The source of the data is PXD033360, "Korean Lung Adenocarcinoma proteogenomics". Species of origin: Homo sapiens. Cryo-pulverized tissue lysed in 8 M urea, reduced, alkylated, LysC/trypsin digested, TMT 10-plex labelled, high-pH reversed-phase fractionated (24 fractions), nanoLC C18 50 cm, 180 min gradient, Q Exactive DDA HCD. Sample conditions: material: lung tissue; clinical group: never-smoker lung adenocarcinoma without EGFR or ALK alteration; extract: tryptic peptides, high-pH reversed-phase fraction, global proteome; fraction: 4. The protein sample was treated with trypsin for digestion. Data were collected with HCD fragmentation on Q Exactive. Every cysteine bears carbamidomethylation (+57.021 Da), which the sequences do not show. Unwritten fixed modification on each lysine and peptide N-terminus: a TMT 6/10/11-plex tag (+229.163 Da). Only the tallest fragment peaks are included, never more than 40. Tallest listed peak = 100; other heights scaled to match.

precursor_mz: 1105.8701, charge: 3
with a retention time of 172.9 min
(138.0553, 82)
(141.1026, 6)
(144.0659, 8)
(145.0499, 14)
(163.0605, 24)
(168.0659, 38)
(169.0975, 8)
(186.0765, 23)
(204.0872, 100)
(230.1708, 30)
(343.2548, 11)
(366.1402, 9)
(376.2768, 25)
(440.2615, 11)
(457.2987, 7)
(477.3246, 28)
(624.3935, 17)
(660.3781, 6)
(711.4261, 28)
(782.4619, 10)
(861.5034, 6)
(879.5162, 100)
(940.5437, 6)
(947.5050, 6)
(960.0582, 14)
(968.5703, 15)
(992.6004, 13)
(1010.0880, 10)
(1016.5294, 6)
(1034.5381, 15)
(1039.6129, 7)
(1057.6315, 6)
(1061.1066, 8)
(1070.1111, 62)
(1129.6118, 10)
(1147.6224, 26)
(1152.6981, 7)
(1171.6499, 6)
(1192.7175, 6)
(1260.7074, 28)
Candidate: LN(HexNAc2Hex6)WTSLLPASFTK at M+1
ID confidence: 0.90
Elemental formula: C138[13C]8H234N20[15N]2O63 | Calculated monoisotopic mass: 3313.5992 Da | Backbone bonds with an ion: 10 of 12 | Protein match: Neutral cholesterol ester hydrolase 1 (NCEH1, Q6PIU2) | Protein positions: 286-298 | Neutral mass: 3314.588 Da (M+1 peak)
Explained peaks:
(138.0553, 82) "HexNAc fragment oxonium"
(141.1026, 6) "int. PA-CO"
(144.0659, 8) "HexNAc fragment oxonium"
(145.0499, 14) "?"
(163.0605, 24) "?"
(168.0659, 38) "HexNAc-2H2O oxonium"
(169.0975, 8) "int. PA"
(186.0765, 23) "HexNAc-H2O oxonium"
(204.0872, 100) "HexNAc oxonium"
(230.1708, 30) "intact tag"
(343.2548, 11) "b1+"
(366.1402, 9) "HexHexNAc oxonium"
(376.2768, 25) "y1+"
(440.2615, 11) "y6++"
(457.2987, 7) "b2+"
(477.3246, 28) "y2+"
(624.3935, 17) "y3+"
(660.3781, 6) "?"
(711.4261, 28) "y4+"
(782.4619, 10) "y5+"
(861.5034, 6) "y6-H2O+"
(879.5162, 100) "y6+"
(940.5437, 6) "?"
(947.5050, 6) "?"
(960.0582, 14) "?"
(968.5703, 15) "Y0++"
(992.6004, 13) "y7+"
(1010.0880, 10) "?"
(1016.5294, 6) "?"
(1034.5381, 15) "?"
(1039.6129, 7) "b7-H2O+"
(1057.6315, 6) "b7+"
(1061.1066, 8) "?"
(1070.1111, 62) "Y1++"
(1129.6118, 10) "?"
(1147.6224, 26) "?"
(1152.6981, 7) "?"
(1171.6499, 6) "Y2++"
(1192.7175, 6) "y9+"
(1260.7074, 28) "?"